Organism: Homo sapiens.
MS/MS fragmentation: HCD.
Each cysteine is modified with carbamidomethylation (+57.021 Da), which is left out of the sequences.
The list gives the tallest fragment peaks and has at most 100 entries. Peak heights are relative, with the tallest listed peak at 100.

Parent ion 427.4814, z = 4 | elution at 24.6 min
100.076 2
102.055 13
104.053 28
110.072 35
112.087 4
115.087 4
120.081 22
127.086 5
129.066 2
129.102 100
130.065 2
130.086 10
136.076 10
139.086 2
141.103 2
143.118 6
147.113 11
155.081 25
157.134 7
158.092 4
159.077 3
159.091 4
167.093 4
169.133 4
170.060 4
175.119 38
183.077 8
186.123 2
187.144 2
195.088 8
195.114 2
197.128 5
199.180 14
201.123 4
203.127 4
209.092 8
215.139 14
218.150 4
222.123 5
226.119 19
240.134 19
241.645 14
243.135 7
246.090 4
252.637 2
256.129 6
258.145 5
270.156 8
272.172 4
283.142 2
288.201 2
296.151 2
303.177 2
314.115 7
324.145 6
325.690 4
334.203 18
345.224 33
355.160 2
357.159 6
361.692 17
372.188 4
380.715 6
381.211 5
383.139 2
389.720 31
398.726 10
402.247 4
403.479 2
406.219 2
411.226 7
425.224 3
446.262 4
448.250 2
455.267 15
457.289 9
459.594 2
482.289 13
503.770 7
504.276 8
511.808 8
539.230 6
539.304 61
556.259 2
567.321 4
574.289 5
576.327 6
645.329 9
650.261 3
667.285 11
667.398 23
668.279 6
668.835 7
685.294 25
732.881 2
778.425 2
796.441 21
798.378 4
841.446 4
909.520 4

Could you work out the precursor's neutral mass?
1705.896 Da [(m/z − 1.00728) × 4].

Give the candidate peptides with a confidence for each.
(-17.03)-QAMNKELIEKGHGIR
Posterior probability: 99%

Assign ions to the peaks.
y1 175.119; y2 288.201; y3 345.224; y4 482.289; y4^2 241.645; y5 539.304; y5^2 270.156; y6 667.398; y6^2 334.203; y7 796.441; y7^2 398.726; y8 909.520; y8^2 455.267; y9^2 511.808; y10^2 576.327; b2 183.077; b3 314.115; b5 556.259; b6 685.294; b7 798.378; y1-NH3 158.092; y6-NH3^2 325.690; y7-H2O 778.425; y7-H2O^2 389.720; y8-H2O^2 446.262; y10-H2O^2 567.321; b5-NH3 539.230; b6-H2O 667.285; b6-NH3 668.279; a2 155.081; int. GH-CO 167.093; int. KG 186.123; int. GH 195.088; int. EL-CO 215.139; int. KE-H2O 240.134; int. EL 243.135; int. MN 246.090; int. KE 258.145; int. NKE 372.188; imm. E 102.055; imm. M 104.053; imm. H 110.072; imm. R-NH3 112.087